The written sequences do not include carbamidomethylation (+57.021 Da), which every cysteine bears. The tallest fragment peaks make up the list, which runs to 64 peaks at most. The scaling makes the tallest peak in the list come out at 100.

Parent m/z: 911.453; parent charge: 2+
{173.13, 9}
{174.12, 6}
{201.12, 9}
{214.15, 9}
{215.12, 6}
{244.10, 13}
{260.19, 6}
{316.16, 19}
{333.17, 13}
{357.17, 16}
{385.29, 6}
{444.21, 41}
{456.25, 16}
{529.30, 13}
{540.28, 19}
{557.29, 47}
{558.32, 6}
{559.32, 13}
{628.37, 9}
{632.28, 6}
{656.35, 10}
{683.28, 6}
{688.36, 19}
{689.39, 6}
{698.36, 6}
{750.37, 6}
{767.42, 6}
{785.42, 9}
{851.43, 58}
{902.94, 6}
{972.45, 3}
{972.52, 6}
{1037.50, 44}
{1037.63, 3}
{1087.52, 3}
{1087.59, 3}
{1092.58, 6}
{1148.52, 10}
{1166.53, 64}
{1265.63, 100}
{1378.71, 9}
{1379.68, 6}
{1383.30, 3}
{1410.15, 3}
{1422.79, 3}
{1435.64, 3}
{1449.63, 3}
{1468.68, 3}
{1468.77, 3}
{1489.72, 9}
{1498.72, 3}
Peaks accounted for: 260.19 -> y(2), 559.32 -> y(5), 688.36 -> y(6), 851.43 -> y(7), 1037.50 -> y(8), 1166.53 -> y(9), 1265.63 -> y(10), 1378.71 -> y(11), 201.12 -> b(2), 316.16 -> b(3), 444.21 -> b(4), 557.29 -> b(5), 656.35 -> b(6), 1148.52 -> y(9)-H2O, 1489.72 -> y(12)-NH3, 540.28 -> b(5)-NH3, 173.13 -> a(2), 529.30 -> a(5), 628.37 -> a(6), 902.94 -> prec-NH3^2, 456.25 -> internal DQIV
Suggested sequence: SLDQIVEWYENGQLK
Confidence: near certain
Modified residues: none
Molecular formula: C82H124N20O27
Monoisotopic mass: 1820.8945 Da
Explained intensity: 75%
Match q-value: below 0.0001
Stretches of unproven order: S1-L2, N11-Q13, L14-K15

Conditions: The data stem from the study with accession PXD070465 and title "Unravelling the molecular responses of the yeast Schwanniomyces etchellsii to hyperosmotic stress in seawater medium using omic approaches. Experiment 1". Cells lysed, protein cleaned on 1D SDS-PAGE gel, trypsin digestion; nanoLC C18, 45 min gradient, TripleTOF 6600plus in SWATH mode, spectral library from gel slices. Experimental condition: organism: Schwanniomyces etchellsii; strain: CECT 11406; material: yeast cells. Proteins were digested with trypsin. The instrument used was TripleTOF 6600+.